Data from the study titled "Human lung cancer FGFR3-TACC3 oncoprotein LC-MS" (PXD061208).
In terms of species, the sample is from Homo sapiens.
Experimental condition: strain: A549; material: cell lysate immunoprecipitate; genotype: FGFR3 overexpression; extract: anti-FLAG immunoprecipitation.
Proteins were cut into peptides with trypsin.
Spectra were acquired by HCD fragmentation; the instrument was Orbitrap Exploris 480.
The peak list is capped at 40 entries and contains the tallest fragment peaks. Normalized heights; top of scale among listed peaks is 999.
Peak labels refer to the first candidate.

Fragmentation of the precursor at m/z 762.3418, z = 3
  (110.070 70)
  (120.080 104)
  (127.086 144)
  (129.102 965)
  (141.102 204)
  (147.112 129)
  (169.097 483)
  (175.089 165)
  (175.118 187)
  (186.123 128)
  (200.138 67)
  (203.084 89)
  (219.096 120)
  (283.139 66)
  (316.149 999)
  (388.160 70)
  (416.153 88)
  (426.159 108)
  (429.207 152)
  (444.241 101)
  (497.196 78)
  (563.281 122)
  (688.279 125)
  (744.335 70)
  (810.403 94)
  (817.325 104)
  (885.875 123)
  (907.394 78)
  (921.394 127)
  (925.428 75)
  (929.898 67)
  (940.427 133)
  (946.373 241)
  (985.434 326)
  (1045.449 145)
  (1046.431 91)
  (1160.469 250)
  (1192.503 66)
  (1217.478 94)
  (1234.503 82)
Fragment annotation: {"219.096": "y2 +AE", "316.149": "y3 +P", "444.241": "y4 +K", "940.427": "y10", "563.281": "y12++ +GK", "186.123": "b2 +KG", "429.207": "b5 +AGD", "688.279": "b8 +GSD", "817.325": "b9 +E", "946.373": "b10 +E", "1045.449": "b11 +V", "1160.469": "b12 +D", "1217.478": "b13 +G", "885.875": "b19++", "921.394": "b20++ +A", "985.434": "b21++ +K", "169.097": "b2-NH3", "120.080": "b3-H2O++", "200.138": "int(KA)"}
Assignment: KGAGDGSDEEVDGKAD(-18.01)GAEAKPAE, low; KGAGDGSDEEVDGKADGAE(-18.01)AKPAE, very low
Too few site-determining ions to place the modification firmly.
Protein: Myosin-9 (MYH9, P35579)
Species: Homo sapiens